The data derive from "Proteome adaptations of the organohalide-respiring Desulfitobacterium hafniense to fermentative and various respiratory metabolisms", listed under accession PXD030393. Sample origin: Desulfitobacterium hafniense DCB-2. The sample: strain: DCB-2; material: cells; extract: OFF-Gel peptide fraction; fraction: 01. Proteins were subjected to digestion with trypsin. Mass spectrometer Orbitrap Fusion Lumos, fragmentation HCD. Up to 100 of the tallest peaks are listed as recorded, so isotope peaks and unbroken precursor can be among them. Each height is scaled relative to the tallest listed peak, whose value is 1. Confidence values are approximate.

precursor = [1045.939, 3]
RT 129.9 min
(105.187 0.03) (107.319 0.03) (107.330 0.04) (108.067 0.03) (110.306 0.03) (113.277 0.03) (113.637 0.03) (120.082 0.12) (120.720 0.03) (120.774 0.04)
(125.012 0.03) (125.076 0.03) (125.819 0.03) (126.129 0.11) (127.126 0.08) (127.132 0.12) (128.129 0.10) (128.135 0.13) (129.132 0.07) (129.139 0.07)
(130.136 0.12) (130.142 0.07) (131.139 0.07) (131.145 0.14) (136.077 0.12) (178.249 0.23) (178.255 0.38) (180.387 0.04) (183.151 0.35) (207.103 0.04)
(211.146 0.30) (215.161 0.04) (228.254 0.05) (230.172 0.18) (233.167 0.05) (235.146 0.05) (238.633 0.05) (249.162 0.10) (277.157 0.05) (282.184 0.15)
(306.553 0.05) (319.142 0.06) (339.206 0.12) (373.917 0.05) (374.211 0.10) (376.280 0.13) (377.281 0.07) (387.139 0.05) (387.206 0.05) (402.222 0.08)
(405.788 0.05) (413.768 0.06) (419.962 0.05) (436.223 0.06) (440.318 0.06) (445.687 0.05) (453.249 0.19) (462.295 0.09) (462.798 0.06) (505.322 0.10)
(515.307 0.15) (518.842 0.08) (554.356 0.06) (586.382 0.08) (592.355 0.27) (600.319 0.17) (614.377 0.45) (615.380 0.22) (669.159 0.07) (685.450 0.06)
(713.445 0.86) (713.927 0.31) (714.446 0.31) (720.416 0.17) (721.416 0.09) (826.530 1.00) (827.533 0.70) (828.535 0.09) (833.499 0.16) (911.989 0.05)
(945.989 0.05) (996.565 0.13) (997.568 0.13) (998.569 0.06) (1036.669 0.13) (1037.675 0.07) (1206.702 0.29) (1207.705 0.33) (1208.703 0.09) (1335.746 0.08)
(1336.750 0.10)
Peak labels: 120.082 (imm(F)) | 126.129 (tag reporter) | 127.126 (tag reporter) | 127.132 (tag reporter) | 128.129 (tag reporter) | 128.135 (tag reporter) | 129.132 (tag reporter) | 129.139 (tag reporter) | 130.136 (tag reporter) | 130.142 (tag reporter) | 131.139 (tag reporter) | 131.145 (tag reporter) | 136.077 (imm(Y)) | 183.151 (LP-28 internal) | 211.146 (LP internal) | 230.172 (cleaved tag) | 249.162 (LY-28 internal) | 277.157 (LY internal) | 282.184 (PLA internal) | 319.142 (GNF internal) | 339.206 (PLAG internal) | 374.211 (PIY internal) | 376.280 (y1) | 377.281 (y1 isotope) | 402.222 (b2) | 453.249 (PLAGN internal) | 505.322 (y2) | 515.307 (b3) | 586.382 (a4) | 592.355 (y3) | 600.319 (PLAGNF internal) | 614.377 (b4) | 615.380 (b4 isotope) | 685.450 (a5) | 713.445 (b5) | 714.446 (b5 isotope) | 720.416 (y4) | 721.416 (y4 isotope) | 826.530 (b6) | 827.533 (b6 isotope) | 828.535 (b6 2nd isotope) | 833.499 (y5) | 996.565 (y6) | 997.568 (y6 isotope) | 998.569 (y6 2nd isotope) | 1036.669 (b8) | 1037.675 (b8 isotope) | 1206.702 (y8) | 1207.705 (y8 isotope) | 1208.703 (y8 2nd isotope) | 1335.746 (y9) | 1336.750 (y9 isotope)
Top candidate: [+229.1629]-GDLVVLPLAGNFLYVEPIYLQSEK[+229.1629] - confident
Formula: C143[13C]8H237N29[15N]2O40
Calculated mass: 3134.7673 Da
Bond coverage: 14 of 23
Neutral mass: 3134.795 Da